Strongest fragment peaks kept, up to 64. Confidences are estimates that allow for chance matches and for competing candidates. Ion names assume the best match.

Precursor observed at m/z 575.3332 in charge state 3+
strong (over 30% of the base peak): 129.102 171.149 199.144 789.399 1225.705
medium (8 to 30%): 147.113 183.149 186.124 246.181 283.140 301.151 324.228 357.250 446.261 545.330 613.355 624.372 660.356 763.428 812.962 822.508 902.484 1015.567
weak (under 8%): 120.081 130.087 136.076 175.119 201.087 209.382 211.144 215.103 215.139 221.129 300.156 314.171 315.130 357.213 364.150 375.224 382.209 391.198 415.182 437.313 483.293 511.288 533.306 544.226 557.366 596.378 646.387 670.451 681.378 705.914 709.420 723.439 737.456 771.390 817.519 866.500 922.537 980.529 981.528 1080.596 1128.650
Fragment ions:
y(1)+ 147.113
y(2)+ 246.181
y(3)+ 375.224
y(4)+ 446.261
y(5)+ 545.330
y(6)+ 660.356
y(7)+ 789.399
y(8)+ 902.484
y(9)+ 1015.567
y(10)+ 1128.650
y(11)+ 1225.705
y(11)++ 613.355
y(13)++ 705.914
y(14)++ 763.428
y(15)++ 812.962
b(2)+ 199.144
b(3)+ 314.171
b(7)+ 709.420
b(8)+ 822.508
y(1)-H2O+ 129.102
y(1)-NH3+ 130.087
y(3)-H2O+ 357.213
y(7)-H2O+ 771.390
a(2)+ 171.149
int(PI-CO) 183.149
int(GK) 186.124
int(AE) 201.087
int(PI) 211.144
int(VD) 215.103
int(VAE) 300.156
int(DGK) 301.151
int(PIL) 324.228
int(EDVA) 415.182
int(PILL) 437.313
int(PILLED) 681.378
Match: VVDGKPILLEDVAEVK, 99%
Modified residues: none
Elemental formula: C78H134N18O25
Monoisotopic mass: 1722.9768 Da
Precursor error: +0.6 ppm
Explained intensity: 79%
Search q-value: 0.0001
Protein: Cation or drug efflux system protein (slr0794, Q55935)
Taxon: Synechocystis sp.
Neutral mass: 1722.978 Da
Order not shown by the fragments: G4-K5
Probably mixed in: SGSTFITVPLK (2+), giving y(3)+ 357.250, y(5)+ 557.366, y(6)+ 670.451, y(7)+ 817.519

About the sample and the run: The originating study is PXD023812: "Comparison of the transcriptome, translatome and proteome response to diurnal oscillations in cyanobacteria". The analysed material came from Synechocystis sp. PCC 6803 substr. GT-I. Sample conditions: strain: PCC 6803 substrain GT-I; material: cells; medium: BG-11; setting: turbidostat photobioreactor, artificial day-night light regime, 7% CO2. The peptides come from proteins digested with trypsin. MS/MS on Q Exactive HF, fragmentation by HCD.